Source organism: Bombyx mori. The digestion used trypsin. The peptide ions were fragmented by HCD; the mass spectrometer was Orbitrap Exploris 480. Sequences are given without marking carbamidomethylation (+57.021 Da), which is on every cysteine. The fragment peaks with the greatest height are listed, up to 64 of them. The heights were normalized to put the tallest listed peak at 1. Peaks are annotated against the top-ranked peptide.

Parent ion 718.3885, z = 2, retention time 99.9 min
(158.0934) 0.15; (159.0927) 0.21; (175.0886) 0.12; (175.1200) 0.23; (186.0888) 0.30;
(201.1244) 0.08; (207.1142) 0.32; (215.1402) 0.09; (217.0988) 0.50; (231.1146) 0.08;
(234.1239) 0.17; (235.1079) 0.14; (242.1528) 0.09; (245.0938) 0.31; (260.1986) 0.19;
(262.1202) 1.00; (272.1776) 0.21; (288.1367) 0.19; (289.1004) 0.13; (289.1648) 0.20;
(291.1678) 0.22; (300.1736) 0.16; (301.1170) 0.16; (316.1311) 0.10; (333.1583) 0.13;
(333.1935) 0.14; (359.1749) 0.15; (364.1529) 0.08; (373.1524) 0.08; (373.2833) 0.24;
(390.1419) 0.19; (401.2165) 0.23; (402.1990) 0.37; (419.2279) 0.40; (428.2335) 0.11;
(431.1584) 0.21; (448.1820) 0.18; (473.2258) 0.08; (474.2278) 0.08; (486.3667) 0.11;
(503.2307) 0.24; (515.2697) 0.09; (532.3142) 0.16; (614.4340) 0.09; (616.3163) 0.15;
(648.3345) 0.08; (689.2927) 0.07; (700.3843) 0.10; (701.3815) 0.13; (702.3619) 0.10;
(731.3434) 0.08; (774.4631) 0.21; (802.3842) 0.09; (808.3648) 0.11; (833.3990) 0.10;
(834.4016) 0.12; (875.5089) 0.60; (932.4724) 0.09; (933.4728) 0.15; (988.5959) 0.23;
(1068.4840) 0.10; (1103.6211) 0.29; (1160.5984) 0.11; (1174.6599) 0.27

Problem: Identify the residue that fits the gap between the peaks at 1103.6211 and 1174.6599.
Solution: The gap equals 71.0388 and corresponds to alanine (A), which has a residue mass of 71.0371.

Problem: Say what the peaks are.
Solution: 262.1202 -> b2, 875.5089 -> y7, 245.0938 -> b2-17, 1103.6211 -> y9, 1174.6599 -> y10, 373.2833 -> y3, 503.2307 -> int ITCQ, 988.5959 -> y8, 774.4631 -> y6, 431.1584 -> b4-17, 260.1986 -> y2, 448.1820 -> b4, 234.1239 -> a2, 301.1170 -> int NAD, 333.1583 -> b3, 486.3667 -> y4, 316.1311 -> b3-17, 515.2697 -> int CQIL, 614.4340 -> y5

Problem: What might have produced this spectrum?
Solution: FNADITCQILLK, 99%

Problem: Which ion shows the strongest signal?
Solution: m/z 262.1202 = b2; the first 2 residues (FN), charge 1+.

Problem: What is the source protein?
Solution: Eukaryotic translation initiation factor 3 subunit K (Q1HPS4), residues 63 to 74.